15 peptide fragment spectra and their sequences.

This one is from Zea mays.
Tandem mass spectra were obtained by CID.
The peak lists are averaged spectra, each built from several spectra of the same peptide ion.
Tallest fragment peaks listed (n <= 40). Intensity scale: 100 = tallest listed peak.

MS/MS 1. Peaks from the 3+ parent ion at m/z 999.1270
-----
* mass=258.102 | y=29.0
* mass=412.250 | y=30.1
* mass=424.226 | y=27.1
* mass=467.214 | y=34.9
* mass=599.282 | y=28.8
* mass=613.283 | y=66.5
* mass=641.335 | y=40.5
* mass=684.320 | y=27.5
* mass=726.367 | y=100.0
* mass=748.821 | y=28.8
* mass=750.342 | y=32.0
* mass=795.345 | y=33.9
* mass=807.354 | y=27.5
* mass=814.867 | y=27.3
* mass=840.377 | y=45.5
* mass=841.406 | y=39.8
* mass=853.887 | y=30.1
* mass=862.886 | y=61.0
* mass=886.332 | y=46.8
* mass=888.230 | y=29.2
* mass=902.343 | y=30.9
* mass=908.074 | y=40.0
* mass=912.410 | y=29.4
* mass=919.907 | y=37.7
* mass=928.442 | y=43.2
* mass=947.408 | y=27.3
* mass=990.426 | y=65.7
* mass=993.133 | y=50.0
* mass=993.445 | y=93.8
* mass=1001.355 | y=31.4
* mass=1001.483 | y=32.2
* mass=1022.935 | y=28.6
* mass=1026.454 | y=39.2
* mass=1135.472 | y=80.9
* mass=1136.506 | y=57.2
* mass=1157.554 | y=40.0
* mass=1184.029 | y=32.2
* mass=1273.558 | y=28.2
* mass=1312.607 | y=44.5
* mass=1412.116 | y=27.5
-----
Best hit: EQNLQLPEHDYENIDTESGAAETVHR (confidence 90%)
Share of listed intensity explained: 49%; Stretches of unproven order: E1-Q2, L4-Q5, P7-Y11, N13-D15, T16-A21, E22-R26
Annotation:
  258.102 b(2)
  467.214 b(4)-H2O
  613.283 b(5)
  641.335 y(5)
  684.320 b(11)²⁺
  726.367 b(6)
  748.821 b(12)²⁺
  750.342 y(14)²⁺
  814.867 y(15)²⁺
  853.887 b(14)-NH3²⁺
  919.907 b(15)²⁺
  993.133 precursor-H2O³⁺
  993.445 precursor-NH3³⁺
  1026.454 b(17)-NH3²⁺
  1135.472 y(20)²⁺
  1157.554 y(11)
  1312.607 y(23)²⁺

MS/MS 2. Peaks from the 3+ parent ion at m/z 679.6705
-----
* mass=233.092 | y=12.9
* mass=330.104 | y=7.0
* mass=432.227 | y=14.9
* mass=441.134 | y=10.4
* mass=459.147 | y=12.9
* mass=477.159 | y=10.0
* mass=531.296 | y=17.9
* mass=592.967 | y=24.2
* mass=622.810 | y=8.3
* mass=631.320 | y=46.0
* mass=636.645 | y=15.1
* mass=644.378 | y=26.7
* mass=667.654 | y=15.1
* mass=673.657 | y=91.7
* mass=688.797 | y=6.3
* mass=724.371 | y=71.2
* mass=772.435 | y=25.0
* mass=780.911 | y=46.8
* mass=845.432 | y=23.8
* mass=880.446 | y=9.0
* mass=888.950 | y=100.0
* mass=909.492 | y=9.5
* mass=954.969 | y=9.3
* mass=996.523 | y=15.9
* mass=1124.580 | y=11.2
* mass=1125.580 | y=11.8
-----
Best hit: EMSELSVHQSHQLVWAR (confidence 99%)
Share of listed intensity explained: 92%; Stretches of unproven order: S6-V7, W15-R17
Annotation:
  233.092 a(2)
  330.104 b(3)-H2O
  432.227 y(3)
  459.147 b(4)-H2O
  477.159 b(4)
  531.296 y(4)
  592.967 y(15)³⁺
  622.810 y(10)-NH3²⁺
  631.320 y(10)²⁺
  636.645 y(16)³⁺
  644.378 y(5)
  673.657 precursor-H2O³⁺
  724.371 y(12)²⁺
  772.435 y(6)
  780.911 y(13)²⁺
  845.432 y(14)²⁺
  888.950 y(15)²⁺
  909.492 y(7)
  996.523 y(8)
  1124.580 y(9)
  1125.580 y(9) 13C

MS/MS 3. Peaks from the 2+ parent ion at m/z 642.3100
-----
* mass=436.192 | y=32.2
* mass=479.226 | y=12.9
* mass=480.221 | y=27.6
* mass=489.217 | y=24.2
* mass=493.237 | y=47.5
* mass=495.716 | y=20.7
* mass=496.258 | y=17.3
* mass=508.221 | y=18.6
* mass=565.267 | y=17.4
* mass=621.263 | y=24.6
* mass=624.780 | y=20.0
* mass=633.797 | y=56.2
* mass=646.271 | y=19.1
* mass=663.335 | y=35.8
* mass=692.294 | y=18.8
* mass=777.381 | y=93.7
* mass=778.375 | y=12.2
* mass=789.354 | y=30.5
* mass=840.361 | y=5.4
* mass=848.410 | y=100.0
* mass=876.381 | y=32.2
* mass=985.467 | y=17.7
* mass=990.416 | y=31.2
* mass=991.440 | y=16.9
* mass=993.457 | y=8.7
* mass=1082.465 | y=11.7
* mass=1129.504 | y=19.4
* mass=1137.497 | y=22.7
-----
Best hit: GPGSHAGGPASNFK (confidence 99%)
Share of listed intensity explained: 78%; Stretches of unproven order: G1-P2, G3-S4, P9-A10
Annotation:
  436.192 b(5)
  489.217 b(6)-H2O
  493.237 y(10)²⁺
  495.716 b(12)²⁺
  565.267 y(12)²⁺
  621.263 b(8)
  633.797 precursor-NH3²⁺
  663.335 y(6)
  777.381 y(8)
  778.375 y(8) 13C
  789.354 b(10)
  848.410 y(9)
  876.381 b(11)
  985.467 y(10)
  990.416 b(12)
  1129.504 y(12)
  1137.497 b(13)

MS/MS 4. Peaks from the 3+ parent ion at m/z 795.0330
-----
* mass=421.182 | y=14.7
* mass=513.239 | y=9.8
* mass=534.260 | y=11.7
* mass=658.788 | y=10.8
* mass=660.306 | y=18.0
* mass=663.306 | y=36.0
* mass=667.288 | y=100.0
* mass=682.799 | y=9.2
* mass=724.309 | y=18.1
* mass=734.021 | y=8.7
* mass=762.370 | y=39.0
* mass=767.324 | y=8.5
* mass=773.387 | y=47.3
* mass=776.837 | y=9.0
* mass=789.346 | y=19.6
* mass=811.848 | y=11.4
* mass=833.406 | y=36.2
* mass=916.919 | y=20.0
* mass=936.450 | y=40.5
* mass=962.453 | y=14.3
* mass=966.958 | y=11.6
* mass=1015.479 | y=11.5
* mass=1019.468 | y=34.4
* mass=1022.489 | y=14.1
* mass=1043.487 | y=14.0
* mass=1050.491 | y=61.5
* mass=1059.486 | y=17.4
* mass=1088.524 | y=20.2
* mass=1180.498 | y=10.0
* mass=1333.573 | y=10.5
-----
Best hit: EHVFFLYNPGC[Carbamidomethyl]GEAVELMDR (confidence 99%)
Share of listed intensity explained: 79%; Stretches of unproven order: E1-F4, P9-C11, M18-R20
Annotation:
  421.182 y(3)
  513.239 b(4)
  534.260 y(4)
  660.306 b(5)
  663.306 y(5)
  667.288 y(12)²⁺
  682.799 b(11)²⁺
  724.309 y(13)²⁺
  762.370 y(6)
  767.324 b(13)-NH3²⁺
  773.387 b(6)
  789.346 precursor-NH3³⁺
  833.406 y(7)
  936.450 b(7)
  962.453 y(8)
  1019.468 y(9)
  1022.489 a(8)
  1050.491 b(8)
  1333.573 y(12)

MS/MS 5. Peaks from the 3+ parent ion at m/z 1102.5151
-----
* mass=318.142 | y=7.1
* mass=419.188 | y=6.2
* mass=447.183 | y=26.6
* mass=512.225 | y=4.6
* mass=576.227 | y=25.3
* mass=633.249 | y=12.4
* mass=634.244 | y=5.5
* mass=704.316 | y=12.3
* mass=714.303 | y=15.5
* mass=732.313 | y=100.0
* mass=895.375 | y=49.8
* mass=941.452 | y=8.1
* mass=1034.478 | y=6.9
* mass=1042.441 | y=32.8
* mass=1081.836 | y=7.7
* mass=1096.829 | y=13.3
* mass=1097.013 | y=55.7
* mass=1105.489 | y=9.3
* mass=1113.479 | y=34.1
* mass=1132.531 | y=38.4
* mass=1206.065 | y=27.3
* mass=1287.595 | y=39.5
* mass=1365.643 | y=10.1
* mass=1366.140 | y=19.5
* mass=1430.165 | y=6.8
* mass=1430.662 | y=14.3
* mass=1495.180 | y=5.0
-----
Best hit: GM[Oxidation]LEEGVYFAPSQFEAGFTSLAHTSQDIEK (confidence 90%)
Share of listed intensity explained: 95%; Stretches of unproven order: G1-M2, P11-K30
Annotation:
  318.142 b(3)
  419.188 a(4)
  447.183 b(4)
  512.225 b(5)-CH4SO
  576.227 b(5)
  633.249 b(6)
  634.244 b(6) 13C
  704.316 a(7)
  714.303 b(7)-H2O
  732.313 b(7)
  895.375 b(8)
  1034.478 y(28)³⁺
  1042.441 b(9)
  1096.829 precursor-NH3³⁺
  1097.013 y(20)²⁺
  1113.479 b(10)
  1132.531 y(21)²⁺
  1206.065 y(22)²⁺
  1287.595 y(23)²⁺
  1365.643 y(25)²⁺
  1366.140 y(25)²⁺ 13C
  1430.165 y(26)²⁺
  1430.662 y(26)²⁺ 13C

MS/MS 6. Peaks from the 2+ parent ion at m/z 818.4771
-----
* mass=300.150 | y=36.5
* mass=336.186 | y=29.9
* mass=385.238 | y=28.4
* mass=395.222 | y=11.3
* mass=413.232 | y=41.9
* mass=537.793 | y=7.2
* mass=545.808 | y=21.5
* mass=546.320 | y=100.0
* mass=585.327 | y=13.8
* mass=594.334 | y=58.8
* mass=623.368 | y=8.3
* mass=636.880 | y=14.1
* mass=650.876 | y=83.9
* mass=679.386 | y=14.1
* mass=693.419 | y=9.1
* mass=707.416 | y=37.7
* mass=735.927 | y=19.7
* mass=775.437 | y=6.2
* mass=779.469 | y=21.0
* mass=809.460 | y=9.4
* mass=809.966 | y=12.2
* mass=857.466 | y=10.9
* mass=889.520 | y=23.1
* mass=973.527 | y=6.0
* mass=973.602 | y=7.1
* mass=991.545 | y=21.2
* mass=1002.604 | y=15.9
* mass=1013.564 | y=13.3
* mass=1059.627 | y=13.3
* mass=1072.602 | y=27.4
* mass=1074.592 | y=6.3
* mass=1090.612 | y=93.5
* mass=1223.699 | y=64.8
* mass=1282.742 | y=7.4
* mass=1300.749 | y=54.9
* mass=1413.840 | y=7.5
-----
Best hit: ELGLPIRPDVPLIGF (confidence 99%)
Share of listed intensity explained: 87%; Stretches of unproven order: E1-G3, P5-I6, P8-D9
Annotation:
  300.150 b(3)
  336.186 y(3)
  385.238 a(4)
  395.222 b(4)-H2O
  413.232 b(4)
  545.808 b(10)²⁺
  546.320 y(5)
  585.327 b(11)-H2O²⁺
  594.334 b(11)²⁺
  623.368 b(6)
  650.876 b(12)²⁺
  707.416 b(13)²⁺
  735.927 b(14)²⁺
  779.469 b(7)
  809.460 precursor-H2O²⁺
  809.966 precursor-H2O²⁺ 13C
  857.466 y(8)
  973.527 b(9)-H2O
  991.545 b(9)
  1013.564 y(9)
  1072.602 b(10)-H2O
  1090.612 b(10)
  1223.699 y(11)
  1282.742 b(12)-H2O
  1300.749 b(12)

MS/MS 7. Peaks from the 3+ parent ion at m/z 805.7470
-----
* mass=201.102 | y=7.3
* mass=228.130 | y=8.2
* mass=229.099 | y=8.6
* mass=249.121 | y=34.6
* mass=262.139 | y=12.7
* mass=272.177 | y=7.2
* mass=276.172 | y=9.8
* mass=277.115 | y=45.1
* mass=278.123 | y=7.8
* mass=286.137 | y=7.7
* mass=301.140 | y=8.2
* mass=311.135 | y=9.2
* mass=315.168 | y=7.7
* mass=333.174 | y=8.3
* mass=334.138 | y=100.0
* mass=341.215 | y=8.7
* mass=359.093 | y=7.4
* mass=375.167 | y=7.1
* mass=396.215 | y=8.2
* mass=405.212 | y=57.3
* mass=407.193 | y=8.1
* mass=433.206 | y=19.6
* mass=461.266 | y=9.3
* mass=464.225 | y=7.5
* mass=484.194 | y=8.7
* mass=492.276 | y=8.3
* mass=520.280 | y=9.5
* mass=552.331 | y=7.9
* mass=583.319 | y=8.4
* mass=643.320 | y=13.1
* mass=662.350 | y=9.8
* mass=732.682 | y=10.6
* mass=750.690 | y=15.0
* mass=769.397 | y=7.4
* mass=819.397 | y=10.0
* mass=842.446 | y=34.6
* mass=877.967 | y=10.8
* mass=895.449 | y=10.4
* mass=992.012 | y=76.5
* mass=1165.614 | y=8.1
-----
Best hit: FEGVPMAPPDPILGVSEAFKADK (confidence 90%)
Share of listed intensity explained: 75%; Stretches of unproven order: F1-E2, P5-M6, P8-V15, S16-F19, D22-K23
Annotation:
  201.102 int(PM-CO)
  229.099 int(PM)
  249.121 a(2)
  262.139 y(2)
  276.172 int(FK)
  277.115 b(2)
  278.123 b(2) 13C
  286.137 int(EGV)
  315.168 y(3)-H2O
  333.174 y(3)
  334.138 b(3)
  405.212 a(4)
  407.193 int(PPDP)
  433.206 b(4)
  461.266 y(4)
  520.280 int(PPDPI)
  662.350 y(6)-NH3
  842.446 y(16)²⁺
  877.967 y(17)²⁺
  895.449 y(8)
  992.012 y(19)²⁺

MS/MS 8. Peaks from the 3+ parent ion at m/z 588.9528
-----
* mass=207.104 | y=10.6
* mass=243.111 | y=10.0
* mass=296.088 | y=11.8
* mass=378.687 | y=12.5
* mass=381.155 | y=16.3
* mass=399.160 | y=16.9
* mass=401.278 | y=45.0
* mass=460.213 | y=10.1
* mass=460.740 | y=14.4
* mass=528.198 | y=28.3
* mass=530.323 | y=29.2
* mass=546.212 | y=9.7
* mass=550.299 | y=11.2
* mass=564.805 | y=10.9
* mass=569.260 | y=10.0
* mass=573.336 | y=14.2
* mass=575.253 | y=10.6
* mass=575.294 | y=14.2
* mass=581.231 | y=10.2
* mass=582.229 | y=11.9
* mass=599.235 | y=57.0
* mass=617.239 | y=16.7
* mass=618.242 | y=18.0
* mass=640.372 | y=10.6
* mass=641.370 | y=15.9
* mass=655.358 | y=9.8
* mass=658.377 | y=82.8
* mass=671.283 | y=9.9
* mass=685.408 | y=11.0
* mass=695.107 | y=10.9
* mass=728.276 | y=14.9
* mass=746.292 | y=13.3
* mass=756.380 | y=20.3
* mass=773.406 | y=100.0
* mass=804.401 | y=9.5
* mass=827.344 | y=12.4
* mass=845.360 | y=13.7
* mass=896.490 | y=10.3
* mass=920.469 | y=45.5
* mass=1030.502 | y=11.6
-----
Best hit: EEWTAEVFDQELLR (confidence 99%)
Share of listed intensity explained: 66%; Stretches of unproven order: E1-T4, L12-R14
Annotation:
  378.687 y(6)-NH3²⁺
  401.278 y(3)
  460.740 y(7)²⁺
  528.198 b(4)-H2O
  530.323 y(4)
  546.212 b(4)
  599.235 b(5)-H2O
  617.239 b(5)
  640.372 y(5)-H2O
  658.377 y(5)
  728.276 b(6)-H2O
  746.292 b(6)
  756.380 y(6)-NH3
  773.406 y(6)
  827.344 b(7)-H2O
  845.360 b(7)
  920.469 y(7)

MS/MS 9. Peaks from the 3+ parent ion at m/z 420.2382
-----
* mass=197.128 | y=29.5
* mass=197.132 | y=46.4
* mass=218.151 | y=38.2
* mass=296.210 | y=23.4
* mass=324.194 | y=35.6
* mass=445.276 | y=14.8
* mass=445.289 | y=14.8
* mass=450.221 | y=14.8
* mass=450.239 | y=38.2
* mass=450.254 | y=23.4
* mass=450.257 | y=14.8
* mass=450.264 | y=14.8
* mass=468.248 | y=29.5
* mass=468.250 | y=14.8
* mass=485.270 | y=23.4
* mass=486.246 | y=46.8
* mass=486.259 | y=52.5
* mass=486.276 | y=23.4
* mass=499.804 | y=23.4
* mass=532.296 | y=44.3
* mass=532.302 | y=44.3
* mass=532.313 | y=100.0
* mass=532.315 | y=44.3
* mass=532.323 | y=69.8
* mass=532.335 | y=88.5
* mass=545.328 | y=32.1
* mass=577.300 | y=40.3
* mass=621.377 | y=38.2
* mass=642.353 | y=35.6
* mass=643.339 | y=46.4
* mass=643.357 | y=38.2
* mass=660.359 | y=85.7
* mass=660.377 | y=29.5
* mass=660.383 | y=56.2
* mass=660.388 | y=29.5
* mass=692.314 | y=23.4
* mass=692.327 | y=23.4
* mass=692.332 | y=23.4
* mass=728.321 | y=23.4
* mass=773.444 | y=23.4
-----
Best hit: EIVGSIQSQVAK (confidence 90%)
Share of listed intensity explained: 35%; Stretches of unproven order: E1-S5, Q9-V10, A11-K12
Annotation:
  218.151 y(2)
  324.194 b(3)-H2O
  445.276 y(4)
  450.254 y(9)-H2O²⁺
  468.248 b(5)-H2O
  486.259 b(5)
  499.804 y(10)-H2O²⁺
  532.313 y(5)
  642.353 y(6)-H2O
  643.339 y(6)-NH3
  660.359 y(6)
  773.444 y(7)

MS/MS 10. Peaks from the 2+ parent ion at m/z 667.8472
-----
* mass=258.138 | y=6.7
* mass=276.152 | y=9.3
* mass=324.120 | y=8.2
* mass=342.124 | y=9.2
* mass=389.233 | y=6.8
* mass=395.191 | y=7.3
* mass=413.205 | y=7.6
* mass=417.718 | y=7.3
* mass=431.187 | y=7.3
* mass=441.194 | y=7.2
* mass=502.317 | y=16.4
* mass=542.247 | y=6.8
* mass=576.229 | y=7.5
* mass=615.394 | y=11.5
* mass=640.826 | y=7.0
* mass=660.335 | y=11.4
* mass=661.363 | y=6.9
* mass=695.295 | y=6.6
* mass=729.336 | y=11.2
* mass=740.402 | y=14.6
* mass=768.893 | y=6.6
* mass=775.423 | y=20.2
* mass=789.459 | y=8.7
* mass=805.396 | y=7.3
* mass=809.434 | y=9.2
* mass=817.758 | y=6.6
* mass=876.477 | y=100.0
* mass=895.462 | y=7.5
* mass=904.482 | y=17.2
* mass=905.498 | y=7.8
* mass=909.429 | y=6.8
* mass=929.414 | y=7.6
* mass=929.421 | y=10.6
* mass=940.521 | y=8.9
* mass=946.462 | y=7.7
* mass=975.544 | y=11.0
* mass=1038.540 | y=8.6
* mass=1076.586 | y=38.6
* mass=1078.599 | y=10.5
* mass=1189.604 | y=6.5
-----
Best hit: EETVTC[Carbamidomethyl]LILEK (confidence 99%)
Share of listed intensity explained: 50%; Stretches of unproven order: E10-K11
Annotation:
  258.138 y(2)-H2O
  276.152 y(2)
  342.124 b(3)-H2O
  389.233 y(3)
  441.194 b(4)-H2O
  502.317 y(4)
  542.247 b(5)-H2O
  615.394 y(5)
  775.423 y(6)
  876.477 y(7)
  975.544 y(8)
  1076.586 y(9)

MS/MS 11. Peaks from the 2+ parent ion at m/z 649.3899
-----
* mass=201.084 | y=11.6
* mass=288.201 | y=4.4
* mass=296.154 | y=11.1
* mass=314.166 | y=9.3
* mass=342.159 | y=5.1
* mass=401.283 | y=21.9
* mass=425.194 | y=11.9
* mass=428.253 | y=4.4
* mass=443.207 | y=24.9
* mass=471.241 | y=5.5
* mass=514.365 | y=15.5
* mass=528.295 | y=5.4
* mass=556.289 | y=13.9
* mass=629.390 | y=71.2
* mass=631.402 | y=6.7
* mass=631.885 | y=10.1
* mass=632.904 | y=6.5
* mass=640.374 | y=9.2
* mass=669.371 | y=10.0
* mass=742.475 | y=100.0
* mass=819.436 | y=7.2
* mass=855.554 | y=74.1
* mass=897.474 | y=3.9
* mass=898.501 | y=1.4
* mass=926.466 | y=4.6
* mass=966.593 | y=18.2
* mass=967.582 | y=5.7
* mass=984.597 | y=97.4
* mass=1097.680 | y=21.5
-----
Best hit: EAIELLDILLR (confidence 99%)
Share of listed intensity explained: 92%; Stretches of unproven order: E1-A2, L10-R11
Annotation:
  201.084 b(2)
  288.201 y(2)
  296.154 b(3)-H2O
  314.166 b(3)
  401.283 y(3)
  425.194 b(4)-H2O
  443.207 b(4)
  471.241 int(ELLD)
  514.365 y(4)
  528.295 a(5)
  556.289 b(5)
  629.390 y(5)
  640.374 precursor-H2O²⁺
  669.371 b(6)
  742.475 y(6)
  855.554 y(7)
  897.474 b(8)
  966.593 y(8)-H2O
  967.582 y(8)-H2O 13C
  984.597 y(8)
  1097.680 y(9)

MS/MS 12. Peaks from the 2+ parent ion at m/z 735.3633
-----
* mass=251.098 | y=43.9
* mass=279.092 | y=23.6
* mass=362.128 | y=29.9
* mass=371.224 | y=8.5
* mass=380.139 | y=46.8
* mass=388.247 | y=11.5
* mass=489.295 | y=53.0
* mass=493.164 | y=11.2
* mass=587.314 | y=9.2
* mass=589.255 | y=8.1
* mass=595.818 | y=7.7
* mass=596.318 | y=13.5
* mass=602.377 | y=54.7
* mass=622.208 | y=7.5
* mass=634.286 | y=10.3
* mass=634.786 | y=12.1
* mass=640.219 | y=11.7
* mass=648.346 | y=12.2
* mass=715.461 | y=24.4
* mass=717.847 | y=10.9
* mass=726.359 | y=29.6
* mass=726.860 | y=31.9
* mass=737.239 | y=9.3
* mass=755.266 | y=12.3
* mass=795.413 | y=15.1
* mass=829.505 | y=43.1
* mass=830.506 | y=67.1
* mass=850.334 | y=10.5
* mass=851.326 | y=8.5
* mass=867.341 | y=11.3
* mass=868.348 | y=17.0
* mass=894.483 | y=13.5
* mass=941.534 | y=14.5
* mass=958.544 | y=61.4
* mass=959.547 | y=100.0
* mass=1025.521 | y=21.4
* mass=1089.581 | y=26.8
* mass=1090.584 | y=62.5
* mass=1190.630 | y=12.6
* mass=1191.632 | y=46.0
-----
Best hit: DYTMEN[Deamidated]ILTQLK (confidence 99%)
Share of listed intensity explained: 74%; Stretches of unproven order: D1-Y2, Q10-K12
Annotation:
  251.098 a(2)
  279.092 b(2)
  362.128 b(3)-H2O
  371.224 y(3)-NH3
  380.139 b(3)
  388.247 y(3)
  489.295 y(4)
  493.164 b(4)-H2O
  587.314 y(10)-H2O²⁺
  596.318 y(10)²⁺
  602.377 y(5)
  622.208 b(5)-H2O
  640.219 b(5)
  715.461 y(6)
  726.359 precursor-H2O²⁺
  726.860 precursor-NH3²⁺
  737.239 b(6)-H2O
  755.266 b(6)
  830.506 y(7)
  850.334 b(7)-H2O
  851.326 b(7)-NH3
  868.348 b(7)
  941.534 y(8)-H2O
  959.547 y(8)
  1090.584 y(9)
  1191.632 y(10)

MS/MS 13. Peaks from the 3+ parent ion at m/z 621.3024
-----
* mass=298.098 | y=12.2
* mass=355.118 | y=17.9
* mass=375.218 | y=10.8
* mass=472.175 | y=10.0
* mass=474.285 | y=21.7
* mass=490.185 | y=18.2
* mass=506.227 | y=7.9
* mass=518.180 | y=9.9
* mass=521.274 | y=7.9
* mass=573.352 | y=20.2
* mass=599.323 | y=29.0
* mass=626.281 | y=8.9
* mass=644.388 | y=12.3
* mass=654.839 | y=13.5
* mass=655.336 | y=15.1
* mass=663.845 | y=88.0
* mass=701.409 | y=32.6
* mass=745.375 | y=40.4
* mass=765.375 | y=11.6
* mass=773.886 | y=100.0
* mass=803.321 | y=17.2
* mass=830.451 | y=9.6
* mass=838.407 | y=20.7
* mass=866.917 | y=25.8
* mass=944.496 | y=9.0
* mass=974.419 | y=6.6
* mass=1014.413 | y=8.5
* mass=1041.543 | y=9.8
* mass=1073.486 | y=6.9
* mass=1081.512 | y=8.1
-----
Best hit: EGEGYERPNEGAVVEVK (confidence 99%)
Share of listed intensity explained: 90%; Stretches of unproven order: E15-K17
Annotation:
  298.098 b(3)-H2O
  355.118 b(4)-H2O
  375.218 y(3)
  474.285 y(4)
  506.227 int(GYER)
  518.180 b(5)-H2O
  521.274 y(10)²⁺
  573.352 y(5)
  599.323 y(11)²⁺
  644.388 y(6)
  654.839 y(12)-H2O²⁺
  655.336 y(12)-NH3²⁺
  663.845 y(12)²⁺
  701.409 y(7)
  745.375 y(13)²⁺
  765.375 y(14)-NH3²⁺
  773.886 y(14)²⁺
  803.321 b(7)-H2O
  830.451 y(8)
  838.407 y(15)²⁺
  866.917 y(16)²⁺
  944.496 y(9)
  1014.413 b(9)-H2O
  1041.543 y(10)

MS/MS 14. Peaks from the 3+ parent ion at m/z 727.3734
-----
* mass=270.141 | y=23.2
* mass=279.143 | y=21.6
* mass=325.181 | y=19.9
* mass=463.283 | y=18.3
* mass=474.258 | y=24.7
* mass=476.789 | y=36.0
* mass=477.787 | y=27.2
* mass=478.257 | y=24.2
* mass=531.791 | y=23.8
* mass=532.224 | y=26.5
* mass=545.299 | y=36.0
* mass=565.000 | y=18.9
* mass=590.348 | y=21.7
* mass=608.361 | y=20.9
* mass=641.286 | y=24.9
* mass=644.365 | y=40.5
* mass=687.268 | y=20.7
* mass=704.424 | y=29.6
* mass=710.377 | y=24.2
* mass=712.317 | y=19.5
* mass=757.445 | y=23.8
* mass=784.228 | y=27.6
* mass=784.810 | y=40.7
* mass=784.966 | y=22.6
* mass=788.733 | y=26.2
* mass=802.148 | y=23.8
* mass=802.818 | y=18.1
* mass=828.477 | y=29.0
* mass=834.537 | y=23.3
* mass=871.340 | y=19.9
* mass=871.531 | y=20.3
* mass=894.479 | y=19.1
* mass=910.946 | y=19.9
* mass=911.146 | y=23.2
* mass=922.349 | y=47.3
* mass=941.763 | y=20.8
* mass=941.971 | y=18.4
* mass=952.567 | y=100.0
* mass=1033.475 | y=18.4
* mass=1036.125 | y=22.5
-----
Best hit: FVFC[Carbamidomethyl]SVTDPVEAALVAVEAR (confidence 90%)
Share of listed intensity explained: 14%; Stretches of unproven order: F1-A12, V17-R20
Annotation:
  474.258 y(4)
  545.299 y(5)
  644.365 y(6)
  757.445 y(7)
  828.477 y(8)

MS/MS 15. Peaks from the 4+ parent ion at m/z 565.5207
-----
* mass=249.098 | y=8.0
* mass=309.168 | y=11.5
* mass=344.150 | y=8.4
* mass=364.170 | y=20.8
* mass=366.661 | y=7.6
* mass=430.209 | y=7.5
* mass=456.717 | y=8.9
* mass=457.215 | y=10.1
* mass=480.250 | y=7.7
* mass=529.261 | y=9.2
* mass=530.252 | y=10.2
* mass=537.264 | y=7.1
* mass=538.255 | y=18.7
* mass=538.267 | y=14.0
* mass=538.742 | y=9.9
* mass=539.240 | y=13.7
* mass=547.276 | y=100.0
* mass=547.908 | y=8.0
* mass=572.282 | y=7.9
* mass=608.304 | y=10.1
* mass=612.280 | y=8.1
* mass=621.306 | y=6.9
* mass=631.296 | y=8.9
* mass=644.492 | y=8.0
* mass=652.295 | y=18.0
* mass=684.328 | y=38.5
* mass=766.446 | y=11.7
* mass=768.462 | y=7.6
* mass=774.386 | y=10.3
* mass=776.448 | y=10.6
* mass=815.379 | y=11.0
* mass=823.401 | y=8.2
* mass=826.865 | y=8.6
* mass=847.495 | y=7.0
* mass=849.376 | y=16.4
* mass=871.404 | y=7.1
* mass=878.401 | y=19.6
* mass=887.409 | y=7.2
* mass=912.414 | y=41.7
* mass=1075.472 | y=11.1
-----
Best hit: GIATHQVDQSFYPMHPTSSR (confidence 90%)
Share of listed intensity explained: 49%; Stretches of unproven order: G1-H5, V7-F11, P16-R20
Annotation:
  456.717 y(8)²⁺
  457.215 y(8)²⁺ 13C
  480.250 b(5)
  529.261 y(5)-H2O
  530.252 y(5)-NH3
  538.255 y(9)²⁺
  547.276 y(5)
  608.304 b(6)
  684.328 y(6)
  815.379 y(7)
  912.414 y(8)
  1075.472 y(9)